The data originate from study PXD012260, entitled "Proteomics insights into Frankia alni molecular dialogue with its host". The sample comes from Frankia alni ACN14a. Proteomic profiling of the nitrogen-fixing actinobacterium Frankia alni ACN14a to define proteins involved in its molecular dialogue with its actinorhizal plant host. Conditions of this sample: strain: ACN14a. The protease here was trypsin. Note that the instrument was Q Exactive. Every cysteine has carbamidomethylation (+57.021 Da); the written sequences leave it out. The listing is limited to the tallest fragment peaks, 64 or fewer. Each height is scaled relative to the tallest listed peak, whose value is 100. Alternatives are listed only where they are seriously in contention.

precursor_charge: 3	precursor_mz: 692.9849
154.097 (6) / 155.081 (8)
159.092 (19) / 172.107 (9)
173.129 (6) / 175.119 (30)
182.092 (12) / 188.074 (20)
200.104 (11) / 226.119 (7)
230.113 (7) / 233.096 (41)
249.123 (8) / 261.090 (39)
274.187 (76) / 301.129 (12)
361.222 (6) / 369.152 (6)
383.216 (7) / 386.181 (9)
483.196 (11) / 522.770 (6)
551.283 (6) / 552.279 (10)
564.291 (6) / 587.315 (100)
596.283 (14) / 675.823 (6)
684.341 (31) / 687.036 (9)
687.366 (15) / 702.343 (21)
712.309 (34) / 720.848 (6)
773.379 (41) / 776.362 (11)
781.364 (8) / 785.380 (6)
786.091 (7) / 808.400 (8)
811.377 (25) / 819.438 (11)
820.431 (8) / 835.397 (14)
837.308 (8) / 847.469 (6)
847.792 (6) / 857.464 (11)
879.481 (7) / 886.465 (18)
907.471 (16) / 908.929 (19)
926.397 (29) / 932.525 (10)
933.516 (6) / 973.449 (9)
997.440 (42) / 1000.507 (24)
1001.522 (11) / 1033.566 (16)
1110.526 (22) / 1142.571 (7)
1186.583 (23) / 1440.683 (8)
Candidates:
1. MEFTQSDKLADVCYDVR - near certain
Calculated mass: 2075.9292 Da | Precursor error: +1.8 ppm | Protein: alanine transaminase (FRAAL0078, Q0RUH9) | Residues: 1-17 | Taxon: Frankia alni | Observed mass: 2075.933 Da
Ion assignments: 175.119 (y_1) | 233.096 (a_2) | 261.090 (b_2) | 274.187 (y_2) | 552.279 (y_4) | 712.309 (y_5) | 720.848 (y_12++) | 776.362 (y_13-NH3++) | 811.377 (y_6) | 835.397 (y_14++) | 908.929 (y_15++) | 926.397 (y_7) | 973.449 (y_16++) | 997.440 (y_8) | 1110.526 (y_9) | 1440.683 (y_12)
Looks chimeric with: QAWNLADPESVR, charge 2, m/z 693.34; its peaks: 200.104 (b_2) | 361.222 (y_3) | 386.181 (b_3) | 587.315 (y_5) | 702.343 (y_6) | 773.379 (y_7) | 886.465 (y_8) | 1000.507 (y_9) | 1186.583 (y_10)